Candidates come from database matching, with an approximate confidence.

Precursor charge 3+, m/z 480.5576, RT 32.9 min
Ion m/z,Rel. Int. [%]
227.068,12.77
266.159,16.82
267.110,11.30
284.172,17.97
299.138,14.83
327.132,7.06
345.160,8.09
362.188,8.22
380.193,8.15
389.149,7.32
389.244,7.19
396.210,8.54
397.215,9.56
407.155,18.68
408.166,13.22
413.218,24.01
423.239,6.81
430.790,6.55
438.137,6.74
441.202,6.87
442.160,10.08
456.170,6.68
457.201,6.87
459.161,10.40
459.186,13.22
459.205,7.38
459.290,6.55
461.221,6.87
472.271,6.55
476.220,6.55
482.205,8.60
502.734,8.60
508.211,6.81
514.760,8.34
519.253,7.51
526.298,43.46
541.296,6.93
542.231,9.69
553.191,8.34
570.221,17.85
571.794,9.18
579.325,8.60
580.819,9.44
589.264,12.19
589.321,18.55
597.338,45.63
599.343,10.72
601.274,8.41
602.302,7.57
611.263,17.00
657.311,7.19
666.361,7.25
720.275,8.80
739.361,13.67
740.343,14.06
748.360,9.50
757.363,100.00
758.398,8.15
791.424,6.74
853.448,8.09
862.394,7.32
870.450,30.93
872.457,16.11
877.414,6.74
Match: YYDQIC[+57.0215]AIEHK (0.65); YYDQLC[+57.0215]AIEHK (0.35)
The I/L forms fit the peaks equally well.
Marked peaks (top candidate):
266.16  y2-H2O
267.11  int(EH)
284.17  y2
299.14  a2
327.13  b2
345.16  int(IC[+57.0215]A)
380.19  int(IEH)
407.16  int(YDQ)
413.22  y3
442.16  b3
526.30  y4
553.19  b4-NH3
570.22  b4
579.33  y5-H2O
597.34  y5
739.36  y6-H2O
740.34  y6-NH3
757.36  y6
870.45  y7

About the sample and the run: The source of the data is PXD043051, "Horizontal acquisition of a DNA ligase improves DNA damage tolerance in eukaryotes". The sample originates from Adineta vaga. Conditions of this sample: material: whole animal soluble protein extract. The enzyme used for digestion was trypsin. The mass spectrometer used for acquisition was timsTOF Pro.